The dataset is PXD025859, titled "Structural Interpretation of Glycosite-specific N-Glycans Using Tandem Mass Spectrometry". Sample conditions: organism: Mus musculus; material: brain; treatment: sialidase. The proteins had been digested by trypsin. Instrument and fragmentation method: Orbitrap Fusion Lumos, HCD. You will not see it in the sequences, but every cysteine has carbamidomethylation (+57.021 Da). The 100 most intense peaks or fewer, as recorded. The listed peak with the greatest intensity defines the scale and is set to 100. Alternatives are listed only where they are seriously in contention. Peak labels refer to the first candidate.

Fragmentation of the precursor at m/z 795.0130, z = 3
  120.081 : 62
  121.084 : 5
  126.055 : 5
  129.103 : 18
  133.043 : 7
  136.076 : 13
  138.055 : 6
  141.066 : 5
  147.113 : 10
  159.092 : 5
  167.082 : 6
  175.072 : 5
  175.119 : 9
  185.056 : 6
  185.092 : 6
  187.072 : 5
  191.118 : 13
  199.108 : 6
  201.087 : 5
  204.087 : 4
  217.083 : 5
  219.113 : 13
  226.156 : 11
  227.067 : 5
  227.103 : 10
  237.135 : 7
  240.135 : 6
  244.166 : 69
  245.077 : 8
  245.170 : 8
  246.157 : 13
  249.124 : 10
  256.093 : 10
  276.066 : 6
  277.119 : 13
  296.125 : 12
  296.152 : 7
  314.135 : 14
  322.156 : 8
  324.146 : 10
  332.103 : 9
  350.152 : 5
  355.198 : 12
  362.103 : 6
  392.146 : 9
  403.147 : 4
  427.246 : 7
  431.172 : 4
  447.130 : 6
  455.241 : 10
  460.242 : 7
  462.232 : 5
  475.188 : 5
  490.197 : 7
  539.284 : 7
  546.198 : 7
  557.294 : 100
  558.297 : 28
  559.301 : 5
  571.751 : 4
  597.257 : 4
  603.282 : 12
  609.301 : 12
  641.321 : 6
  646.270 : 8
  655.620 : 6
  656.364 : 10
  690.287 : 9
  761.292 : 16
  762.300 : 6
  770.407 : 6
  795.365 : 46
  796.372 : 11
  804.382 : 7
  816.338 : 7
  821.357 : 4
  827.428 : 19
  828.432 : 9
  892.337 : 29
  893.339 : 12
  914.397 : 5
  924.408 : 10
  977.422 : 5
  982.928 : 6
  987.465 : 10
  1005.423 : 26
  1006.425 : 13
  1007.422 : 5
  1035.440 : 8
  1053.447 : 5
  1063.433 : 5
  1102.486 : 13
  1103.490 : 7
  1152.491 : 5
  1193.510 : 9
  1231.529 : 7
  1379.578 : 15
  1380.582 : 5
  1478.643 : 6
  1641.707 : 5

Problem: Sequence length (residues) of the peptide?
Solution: Peptide length = 21 residues.

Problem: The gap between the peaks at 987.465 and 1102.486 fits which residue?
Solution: The observed gap, 115.021, agrees with the residue mass of aspartate (D), 115.027.

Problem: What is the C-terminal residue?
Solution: The residue is lysine (K).

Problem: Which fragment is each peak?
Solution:
m/z 147.113: y1 +K
m/z 244.166: y2 +P
m/z 460.242: y4 +SE
m/z 557.294: y5 +P
m/z 656.364: y6 +V
m/z 770.407: y7 +N
m/z 827.428: y8 +G
m/z 987.465: y9 +C
m/z 1102.486: y10 +D
m/z 1231.529: y11 +E
m/z 403.147: b4
m/z 646.270: b6 +KD
m/z 761.292: b7 +D
m/z 892.337: b8 +M
m/z 1005.423: b9 +I
m/z 1152.491: b10 +F
m/z 129.103: y1-H2O
m/z 226.156: y2-H2O
m/z 355.198: y3-H2O
m/z 539.284: y5-H2O
m/z 185.056: b2-H2O
m/z 256.093: b3-H2O
m/z 175.072: a2
m/z 977.422: a9
m/z 167.082: int(PS-H2O)
m/z 185.092: int(PS)
m/z 199.108: int(EP-CO)
m/z 201.087: int(AQ[+0.9840])
m/z 217.083: int(SE)
m/z 227.067: int(ED-H2O)
m/z 227.103: int(EP)
m/z 245.077: int(ED)
m/z 249.124: int(FE-CO)
m/z 276.066: int(DC)
m/z 277.119: int(FE)
m/z 296.125: int(PSE-H2O)
m/z 314.135: int(PSE)
m/z 332.103: int(CGN)
m/z 362.103: int(DDM)
m/z 392.146: int(FED)
m/z 431.172: int(CGNV)
m/z 447.130: int(DCGN)
m/z 475.188: int(DDMI)
m/z 490.197: int(KDDM)
m/z 120.081: Imm-F
m/z 133.043: Imm-C(cam)
m/z 121.084: Imm-F isotope
m/z 245.170: y2 isotope
m/z 558.297: y5 isotope
m/z 559.301: y5 2nd isotope
m/z 762.300: b7 isotope
m/z 828.432: y8 isotope
m/z 893.339: b8 isotope
m/z 1006.425: b9 isotope
m/z 1007.422: b9 2nd isotope
m/z 1103.490: y10 isotope

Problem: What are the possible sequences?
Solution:
#1 DSAQ[+0.9840]KDDMIFEDCGNVPSEPK (very high, 98%)

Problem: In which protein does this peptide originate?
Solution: Sodium/potassium-transporting ATPase subunit beta-1 (Atp1b1, P14094, Mus musculus), residues 114 to 134.

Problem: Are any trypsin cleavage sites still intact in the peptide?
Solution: Yes; the enzyme missed 1, after K5.

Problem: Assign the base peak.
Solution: Peak at m/z 557.294, assigned y5: the last 5 residues (PSEPK), charge 1+.